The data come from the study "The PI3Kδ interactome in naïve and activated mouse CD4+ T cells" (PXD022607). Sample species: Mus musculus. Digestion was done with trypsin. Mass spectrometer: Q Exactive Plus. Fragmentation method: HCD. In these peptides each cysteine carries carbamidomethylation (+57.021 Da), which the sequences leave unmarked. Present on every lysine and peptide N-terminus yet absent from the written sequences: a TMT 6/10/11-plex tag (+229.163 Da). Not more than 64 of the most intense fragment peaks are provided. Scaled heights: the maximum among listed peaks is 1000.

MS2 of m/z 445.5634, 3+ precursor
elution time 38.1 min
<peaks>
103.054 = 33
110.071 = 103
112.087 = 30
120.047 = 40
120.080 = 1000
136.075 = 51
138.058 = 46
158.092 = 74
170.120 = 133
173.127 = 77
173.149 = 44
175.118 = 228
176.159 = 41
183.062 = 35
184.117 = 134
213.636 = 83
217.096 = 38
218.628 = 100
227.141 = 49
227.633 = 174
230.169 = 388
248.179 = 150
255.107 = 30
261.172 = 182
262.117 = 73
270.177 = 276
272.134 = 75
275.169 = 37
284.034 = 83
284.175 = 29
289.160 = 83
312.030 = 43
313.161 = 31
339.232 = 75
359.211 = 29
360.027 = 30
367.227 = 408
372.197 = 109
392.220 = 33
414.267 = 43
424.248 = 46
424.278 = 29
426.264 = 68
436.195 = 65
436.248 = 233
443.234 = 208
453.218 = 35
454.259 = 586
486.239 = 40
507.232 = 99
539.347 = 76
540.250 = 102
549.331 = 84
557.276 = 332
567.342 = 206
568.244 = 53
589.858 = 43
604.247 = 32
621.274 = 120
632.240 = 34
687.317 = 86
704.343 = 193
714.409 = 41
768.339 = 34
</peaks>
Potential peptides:
1. HSLFNAM[Oxidation]NR (confidence 99%)
Chemical formula: C54[13C]4H92N17[15N]O16S
Theoretical neutral mass: 1333.6764 Da
Precursor error: -6.0 ppm
Backbone bonds with an ion: 8 of 8
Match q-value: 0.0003
Species: Mus musculus
Measured neutral mass: 1333.668 Da
Order not shown by the fragments: none
Ion assignments:
<peaks>
103.054 = 33 "?"
110.071 = 103 "imm H"
112.087 = 30 "imm R-NH3"
120.047 = 40 "?"
120.080 = 1000 "imm F"
136.075 = 51 "?"
138.058 = 46 "?"
158.092 = 74 "y1-NH3"
170.120 = 133 "?"
173.127 = 77 "?"
173.149 = 44 "?"
175.118 = 228 "y1"
176.159 = 41 "?"
183.062 = 35 "?"
184.117 = 134 "b1²⁺"
213.636 = 83 "?"
217.096 = 38 "?"
218.628 = 100 "b2-H2O²⁺"
227.141 = 49 "?"
227.633 = 174 "b2²⁺"
230.169 = 388 "whole tag"
248.179 = 150 "?"
255.107 = 30 "?"
261.172 = 182 "?"
262.117 = 73 "int(FN)"
270.177 = 276 "?"
272.134 = 75 "y2-NH3"
275.169 = 37 "b3-H2O²⁺"
284.034 = 83 "?"
284.175 = 29 "b3²⁺"
289.160 = 83 "y2"
312.030 = 43 "?"
313.161 = 31 "?"
339.232 = 75 "a1"
359.211 = 29 "?"
360.027 = 30 "?"
367.227 = 408 "b1"
372.197 = 109 "y3-CH4SO"
392.220 = 33 "?"
414.267 = 43 "?"
424.248 = 46 "?"
424.278 = 29 "?"
426.264 = 68 "a2"
436.195 = 65 "y3"
436.248 = 233 "b2-H2O"
443.234 = 208 "y4-CH4SO"
453.218 = 35 "?"
454.259 = 586 "b2"
486.239 = 40 "?"
507.232 = 99 "y4"
539.347 = 76 "a3"
540.250 = 102 "?"
549.331 = 84 "b3-H2O"
557.276 = 332 "y5-CH4SO"
567.342 = 206 "b3"
568.244 = 53 "?"
589.858 = 43 "?"
604.247 = 32 "y5-NH3"
621.274 = 120 "y5"
632.240 = 34 "?"
687.317 = 86 "?"
704.343 = 193 "y6-CH4SO"
714.409 = 41 "b4"
768.339 = 34 "y6"
</peaks>